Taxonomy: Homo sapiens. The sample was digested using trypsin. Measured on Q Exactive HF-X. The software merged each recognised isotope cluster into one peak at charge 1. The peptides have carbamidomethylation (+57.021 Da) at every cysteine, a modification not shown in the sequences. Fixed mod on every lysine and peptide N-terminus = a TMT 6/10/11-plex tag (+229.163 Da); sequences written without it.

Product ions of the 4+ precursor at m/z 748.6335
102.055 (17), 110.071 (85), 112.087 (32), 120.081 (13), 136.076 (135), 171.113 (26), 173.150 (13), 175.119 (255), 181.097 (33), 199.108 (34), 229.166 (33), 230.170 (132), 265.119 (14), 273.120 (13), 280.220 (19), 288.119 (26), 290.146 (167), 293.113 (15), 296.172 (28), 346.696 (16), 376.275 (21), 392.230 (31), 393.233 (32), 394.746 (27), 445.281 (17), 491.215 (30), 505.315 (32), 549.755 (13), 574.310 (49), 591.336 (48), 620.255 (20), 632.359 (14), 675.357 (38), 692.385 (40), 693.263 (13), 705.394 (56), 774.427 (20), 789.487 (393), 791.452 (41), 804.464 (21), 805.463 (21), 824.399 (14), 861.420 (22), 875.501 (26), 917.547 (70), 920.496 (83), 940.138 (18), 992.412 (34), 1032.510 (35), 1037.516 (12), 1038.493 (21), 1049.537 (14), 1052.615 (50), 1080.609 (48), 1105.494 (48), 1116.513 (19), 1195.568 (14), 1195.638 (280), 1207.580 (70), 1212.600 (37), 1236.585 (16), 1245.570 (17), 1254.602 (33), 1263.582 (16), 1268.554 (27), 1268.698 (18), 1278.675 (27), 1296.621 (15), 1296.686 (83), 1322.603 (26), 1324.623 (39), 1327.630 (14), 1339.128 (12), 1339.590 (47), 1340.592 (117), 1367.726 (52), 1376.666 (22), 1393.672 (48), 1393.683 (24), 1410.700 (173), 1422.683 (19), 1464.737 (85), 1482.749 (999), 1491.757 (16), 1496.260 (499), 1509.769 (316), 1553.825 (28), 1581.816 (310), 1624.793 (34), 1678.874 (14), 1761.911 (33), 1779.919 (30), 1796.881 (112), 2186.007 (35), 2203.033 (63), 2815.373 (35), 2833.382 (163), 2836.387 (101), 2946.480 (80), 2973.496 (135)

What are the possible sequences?
KSDQYDTADVPTYEEVTPYRR
Chance of being right: 99%
Other candidates: none

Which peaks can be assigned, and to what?
b9 (1482.749), p²⁺ (1496.260), b3 (789.487), y12 (1509.769), b10 (1581.816), b6 (1195.638), y1 (175.119), y11 (1410.700), imm. Y (136.076), whole tag (230.170), y15 (1796.881), b9-H2O (1464.737), b7 (1296.686), y7 (920.496), b4 (917.547), y18 (2203.033), b8 (1367.726), a5 (1052.615), y4-NH3 (574.310), b5 (1080.609), y4 (591.336), y11-NH3 (1393.672), y6 (791.452), y5 (692.385), y5-NH3 (675.357), y9 (1212.600), y18-NH3 (2186.007), y8-NH3 (1032.510), int(PT) (199.108), y13 (1624.793), int(PT-H2O) (181.097), b12-H2O (1761.911), imm. R-NH3 (112.087), b12 (1779.919), int(PTYE) (491.215), a10 (1553.825), y4²⁺ (296.172), b7-H2O (1278.675), int(DTA) (288.119), int(PT-CO) (171.113), y6-NH3 (774.427), int(PTYEE) (620.255), imm. E (102.055), y5²⁺ (346.696), y12-H2O (1491.757), y10-NH3 (1296.621), int(YE) (293.113), b11 (1678.874), int(TY) (265.119), y8 (1049.537), y9-NH3 (1195.568)

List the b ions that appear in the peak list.
b3, b4, b5, b6, b7, b8, b9, b10, b11 and b12.